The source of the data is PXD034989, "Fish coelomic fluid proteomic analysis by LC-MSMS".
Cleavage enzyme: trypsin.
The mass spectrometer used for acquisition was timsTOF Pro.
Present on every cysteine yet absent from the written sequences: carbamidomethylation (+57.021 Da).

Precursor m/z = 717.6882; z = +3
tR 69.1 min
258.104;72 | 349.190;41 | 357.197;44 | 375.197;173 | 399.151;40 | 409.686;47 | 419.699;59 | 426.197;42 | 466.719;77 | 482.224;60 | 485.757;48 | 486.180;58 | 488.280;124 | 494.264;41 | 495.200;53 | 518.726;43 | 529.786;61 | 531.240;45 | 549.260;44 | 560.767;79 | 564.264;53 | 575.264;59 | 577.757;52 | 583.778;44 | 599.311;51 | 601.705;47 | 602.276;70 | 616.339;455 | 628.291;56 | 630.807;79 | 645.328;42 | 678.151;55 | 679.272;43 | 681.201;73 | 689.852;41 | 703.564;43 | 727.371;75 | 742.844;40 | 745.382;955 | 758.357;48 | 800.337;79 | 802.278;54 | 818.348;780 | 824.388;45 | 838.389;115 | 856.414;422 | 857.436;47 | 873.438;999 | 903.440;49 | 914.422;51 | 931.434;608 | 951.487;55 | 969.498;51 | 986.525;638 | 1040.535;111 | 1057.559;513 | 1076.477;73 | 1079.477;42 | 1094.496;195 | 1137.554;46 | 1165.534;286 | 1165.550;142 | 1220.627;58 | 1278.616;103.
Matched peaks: 375.197 is y(3) +EAR, 488.280 is y(4) +L, 616.339 is y(5) +Q, 745.382 is y(6) +E, 873.438 is y(7) +Q, 986.525 is y(8) +L, 1057.559 is y(9) +A, 1220.627 is y(10) +Y, 531.240 is b(5), 602.276 is b(6) +A, 818.348 is b(8) +SE, 931.434 is b(9) +I, 1094.496 is b(10) +Y, 1165.534 is b(11) +A, 1278.616 is b(12) +L, 599.311 is y(5)-NH3, 727.371 is y(6)-H2O, 856.414 is y(7)-NH3, 969.498 is y(8)-NH3, 1040.535 is y(9)-NH3, 800.337 is b(8)-H2O, 1076.477 is b(10)-H2O, 630.807 is b(12)-H2O++, 903.440 is a(9)
Assignment: GKDETASEIYALQEQLEAR - 0.99
Elemental formula: C91H147N25O35
Calculated monoisotopic mass: 2150.0491 Da
Precursor error: -3.0 ppm
Bond coverage: 11 of 18
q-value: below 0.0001
Protein match: Leucine-rich repeat-containing protein DDB_G0290503 isoform X1 (LOC106569441, A0ABM3CUI0)
Protein positions: 1370-1388
Precursor neutral mass: 2150.043 Da
Order not fixed by the main ion series: G1-T5, S7-E8, E17-R19